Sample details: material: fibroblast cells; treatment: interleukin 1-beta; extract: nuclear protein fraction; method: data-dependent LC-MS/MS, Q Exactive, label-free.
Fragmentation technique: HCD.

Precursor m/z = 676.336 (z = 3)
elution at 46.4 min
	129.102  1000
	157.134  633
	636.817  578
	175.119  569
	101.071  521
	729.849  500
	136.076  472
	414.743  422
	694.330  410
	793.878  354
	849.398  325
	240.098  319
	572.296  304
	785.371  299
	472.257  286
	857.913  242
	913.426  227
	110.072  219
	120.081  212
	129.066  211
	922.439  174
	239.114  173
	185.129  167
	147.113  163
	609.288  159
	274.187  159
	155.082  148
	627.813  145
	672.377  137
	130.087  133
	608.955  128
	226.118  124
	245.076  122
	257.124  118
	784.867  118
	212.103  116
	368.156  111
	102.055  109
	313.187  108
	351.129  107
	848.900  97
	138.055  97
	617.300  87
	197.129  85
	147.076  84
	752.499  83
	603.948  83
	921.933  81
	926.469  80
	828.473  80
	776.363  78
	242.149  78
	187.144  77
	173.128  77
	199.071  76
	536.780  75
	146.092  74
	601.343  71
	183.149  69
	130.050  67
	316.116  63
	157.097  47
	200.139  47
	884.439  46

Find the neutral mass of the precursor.
Taking the proton mass 1.00728 off the m/z and then multiplying by 3 gives 2025.986 Da.

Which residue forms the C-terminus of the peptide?
R, that is, arginine.

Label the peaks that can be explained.
175.119 -> y(1) +R | 601.343 -> y(5) | 672.377 -> y(6) +A | 828.473 -> y(7) +R | 414.743 -> y(7) 2+ | 472.257 -> y(8) 2+ +D | 536.780 -> y(9) 2+ +E | 572.296 -> y(10) 2+ +A | 636.817 -> y(11) 2+ +E | 694.330 -> y(12) 2+ +D | 729.849 -> y(13) 2+ +A | 793.878 -> y(14) 2+ +Q | 857.913 -> y(15) 2+ +Q | 921.933 -> y(16) 2+ +Q | 185.129 -> b(2) +AL | 313.187 -> b(3) +Q | 627.813 -> y(11)-H2O 2+ | 784.867 -> y(14)-H2O 2+ | 785.371 -> y(14)-NH3 2+ | 848.900 -> y(15)-H2O 2+ | 849.398 -> y(15)-NH3 2+ | 913.426 -> y(16)-NH3 2+ | 157.134 -> a(2) | 242.149 -> LQ internal | 245.076 -> DE internal | 257.124 -> QQ internal | 316.116 -> ADE internal | 101.071 -> imm(Q) | 102.055 -> imm(E) | 922.439 -> y(16) 2+ isotope

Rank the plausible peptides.
ALQQQADEAEDRAQGLQR - near certain, 99%

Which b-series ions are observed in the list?
b2 and b3.

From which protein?
Tropomyosin alpha-4 chain (TPM4, P67936), residues 16 to 33.